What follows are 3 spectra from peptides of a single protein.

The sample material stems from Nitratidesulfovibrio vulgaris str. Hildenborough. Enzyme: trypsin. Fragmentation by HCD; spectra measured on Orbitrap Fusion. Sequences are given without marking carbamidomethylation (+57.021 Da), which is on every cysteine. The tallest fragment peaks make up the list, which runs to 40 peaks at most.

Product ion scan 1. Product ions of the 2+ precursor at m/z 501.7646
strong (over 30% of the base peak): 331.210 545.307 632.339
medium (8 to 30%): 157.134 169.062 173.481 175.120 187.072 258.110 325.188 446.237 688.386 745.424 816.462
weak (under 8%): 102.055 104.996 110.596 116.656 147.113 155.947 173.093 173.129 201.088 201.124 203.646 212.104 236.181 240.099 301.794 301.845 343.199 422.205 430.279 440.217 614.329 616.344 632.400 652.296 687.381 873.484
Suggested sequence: EGALSVDGVR
Match confidence: very high
Explained peaks: 102.055: a1, 169.062: b2-H2O, 173.129: LS-CO internal, 175.120: y1, 187.072: b2, 201.124: LS internal, 240.099: b3-H2O, 258.110: b3, 331.210: y3, 440.217: b5-H2O, 446.237: y4, 545.307: y5, 614.329: y6-H2O, 632.339: y6, 745.424: y7, 816.462: y8, 873.484: y9

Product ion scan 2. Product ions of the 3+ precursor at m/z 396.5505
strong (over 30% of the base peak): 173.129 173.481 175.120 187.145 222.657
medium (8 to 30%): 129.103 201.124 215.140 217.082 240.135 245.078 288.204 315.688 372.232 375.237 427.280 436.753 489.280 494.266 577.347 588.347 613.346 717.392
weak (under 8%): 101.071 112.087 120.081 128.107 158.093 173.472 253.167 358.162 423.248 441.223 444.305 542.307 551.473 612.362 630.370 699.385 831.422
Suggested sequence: SLDEIADLRR
Match confidence: very high
Explained peaks: 112.087: immonium R-NH3, 158.093: y1-NH3, 173.129: a2, 175.120: y1, 201.124: b2, 217.082: DE-CO internal, 222.657: y3^2, 245.078: DE internal, 315.688: y5^2, 358.162: LDE internal, 372.232: y6^2, 427.280: y3-NH3, 436.753: y7^2, 444.305: y3, 494.266: y8^2, 542.307: y4-NH3, 612.362: y5-H2O, 613.346: y5-NH3, 630.370: y5

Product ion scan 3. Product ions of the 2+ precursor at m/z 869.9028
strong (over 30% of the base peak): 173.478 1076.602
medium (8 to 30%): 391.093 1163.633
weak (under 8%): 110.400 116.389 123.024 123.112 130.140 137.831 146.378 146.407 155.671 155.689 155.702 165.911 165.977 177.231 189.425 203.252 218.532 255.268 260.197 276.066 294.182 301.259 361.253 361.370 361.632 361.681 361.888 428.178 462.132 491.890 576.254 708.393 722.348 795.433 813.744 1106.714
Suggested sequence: CDDANSPLASGEYVIK
Match confidence: very high
Explained peaks: 260.197: y2, 276.066: b2, 391.093: b3, 462.132: b4, 708.393: y6, 795.433: y7, 1076.602: y10, 1163.633: y11

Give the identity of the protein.
Tyrosine--tRNA ligase (tyrS, Q72DH6).

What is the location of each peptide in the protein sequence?
SLDEIADLRR (267-276), EGALSVDGVR (361-370), CDDANSPLASGEYVIK (371-386).

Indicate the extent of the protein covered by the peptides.
The peptides cover 36 of the 398 residues, i.e. 9%.